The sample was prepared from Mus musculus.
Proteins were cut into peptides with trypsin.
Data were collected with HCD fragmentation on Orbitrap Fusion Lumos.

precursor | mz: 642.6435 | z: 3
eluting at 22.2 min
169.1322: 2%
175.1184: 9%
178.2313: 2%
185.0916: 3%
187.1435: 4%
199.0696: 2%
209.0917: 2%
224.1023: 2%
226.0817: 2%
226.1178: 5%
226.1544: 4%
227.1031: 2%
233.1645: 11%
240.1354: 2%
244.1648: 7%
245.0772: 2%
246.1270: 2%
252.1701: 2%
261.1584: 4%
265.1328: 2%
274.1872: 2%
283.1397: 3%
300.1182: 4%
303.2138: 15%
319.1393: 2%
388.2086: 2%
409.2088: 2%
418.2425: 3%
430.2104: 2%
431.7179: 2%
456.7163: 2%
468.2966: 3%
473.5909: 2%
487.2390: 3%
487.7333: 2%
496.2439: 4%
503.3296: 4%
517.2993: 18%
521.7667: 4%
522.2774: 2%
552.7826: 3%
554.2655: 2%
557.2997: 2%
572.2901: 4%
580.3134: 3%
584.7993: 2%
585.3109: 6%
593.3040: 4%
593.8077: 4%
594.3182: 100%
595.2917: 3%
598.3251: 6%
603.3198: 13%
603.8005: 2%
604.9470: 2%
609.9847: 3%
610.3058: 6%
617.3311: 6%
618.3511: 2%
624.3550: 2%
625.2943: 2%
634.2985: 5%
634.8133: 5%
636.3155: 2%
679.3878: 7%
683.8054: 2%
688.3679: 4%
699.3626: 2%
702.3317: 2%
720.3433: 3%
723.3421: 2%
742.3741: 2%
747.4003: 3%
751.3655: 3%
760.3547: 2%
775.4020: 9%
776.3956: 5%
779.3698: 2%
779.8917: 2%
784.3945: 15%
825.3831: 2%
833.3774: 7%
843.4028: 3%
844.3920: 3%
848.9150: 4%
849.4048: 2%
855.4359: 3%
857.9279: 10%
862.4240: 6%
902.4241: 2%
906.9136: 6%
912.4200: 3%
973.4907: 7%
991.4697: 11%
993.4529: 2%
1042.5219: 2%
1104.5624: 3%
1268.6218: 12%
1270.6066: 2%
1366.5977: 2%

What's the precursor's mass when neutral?
1924.909 Da, from (m/z − 1.00728) × 3.

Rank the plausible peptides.
IFGNKPES[+79.9663]PTSAAQDKR
Confidence: almost certain, 98%

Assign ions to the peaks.
175.1184 y1 | 233.1645 a2 | 261.1584 b2 | 303.2138 y2 | 319.1393 internal FGN | 388.2086 y7(2+) | 418.2425 y3 | 430.2104 y8-NH3(2+) | 521.7667 y10-H3PO4(2+) | 604.9470 y16(3+) | 609.9847 p-H3PO4(3+) | 617.3311 y5 | 634.8133 y12-H3PO4(2+) | 683.8054 y12(2+) | 688.3679 y6 | 775.4020 y7 | 784.3945 y15-H3PO4(2+) | 833.3774 y15(2+) | 855.4359 b8-H3PO4 | 857.9279 y16-H3PO4(2+) | 906.9136 y16(2+) | 973.4907 y9 | 1042.5219 y10-H3PO4 | 1268.6218 y12-H3PO4 | 1366.5977 y12